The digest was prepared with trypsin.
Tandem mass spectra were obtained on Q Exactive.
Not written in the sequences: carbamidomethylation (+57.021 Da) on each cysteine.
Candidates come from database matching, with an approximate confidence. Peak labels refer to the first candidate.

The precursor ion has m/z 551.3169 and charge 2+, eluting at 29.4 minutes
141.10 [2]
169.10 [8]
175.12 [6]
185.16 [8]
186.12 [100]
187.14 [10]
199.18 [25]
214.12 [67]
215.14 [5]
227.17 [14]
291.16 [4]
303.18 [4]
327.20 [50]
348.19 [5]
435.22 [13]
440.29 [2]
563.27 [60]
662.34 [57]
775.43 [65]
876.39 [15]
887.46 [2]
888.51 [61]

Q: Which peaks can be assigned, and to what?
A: a2 = 186.12, int(IL-CO) = 199.18, b2 = 214.12, int(IL) = 227.17, y3 = 291.16, b3 = 327.20, y4 = 348.19, y5 = 435.22, b4 = 440.29, y7 = 563.27, y8 = 662.34, y9 = 775.43, y10 = 888.51

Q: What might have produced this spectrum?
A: NVILVGASGSGK (confidence 99%)

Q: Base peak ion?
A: Ion: a2. m/z: 186.12. Corresponds to the first 2 residues (NV), charge 1+, minus CO.